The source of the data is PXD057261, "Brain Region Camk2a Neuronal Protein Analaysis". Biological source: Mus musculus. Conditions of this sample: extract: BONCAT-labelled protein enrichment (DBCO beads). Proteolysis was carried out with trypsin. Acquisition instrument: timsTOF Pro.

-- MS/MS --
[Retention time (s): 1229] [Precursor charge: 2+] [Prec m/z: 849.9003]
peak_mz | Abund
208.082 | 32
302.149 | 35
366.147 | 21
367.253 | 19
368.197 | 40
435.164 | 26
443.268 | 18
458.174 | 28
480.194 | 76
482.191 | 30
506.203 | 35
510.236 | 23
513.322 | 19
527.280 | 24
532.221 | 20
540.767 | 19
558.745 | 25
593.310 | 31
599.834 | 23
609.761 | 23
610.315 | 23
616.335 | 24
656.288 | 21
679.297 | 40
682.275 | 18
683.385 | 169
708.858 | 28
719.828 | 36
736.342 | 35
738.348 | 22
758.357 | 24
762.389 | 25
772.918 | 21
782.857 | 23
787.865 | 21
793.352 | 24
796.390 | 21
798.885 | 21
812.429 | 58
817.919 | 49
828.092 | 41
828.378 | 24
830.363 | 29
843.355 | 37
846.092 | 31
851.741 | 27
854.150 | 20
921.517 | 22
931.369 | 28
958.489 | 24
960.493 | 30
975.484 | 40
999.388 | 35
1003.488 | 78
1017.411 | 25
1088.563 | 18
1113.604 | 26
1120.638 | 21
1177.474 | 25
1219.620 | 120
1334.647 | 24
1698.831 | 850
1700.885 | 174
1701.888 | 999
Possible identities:
* FAM[+15.9949]NPFYEPNSPIR 90%
Modified residues: oxidation on M3 | Chemical formula: C78H111N19O22S | Calculated monoisotopic mass: 1697.7872 Da | Precursor error: -0.7 ppm | Precursor neutral mass: 1697.786 Da
What each peak is:
302.149	b3-64
366.147	b3
480.194	b4
610.315	y10^2
683.385	y6
812.429	y7
975.484	y8
999.388	b8-17
1219.620	y10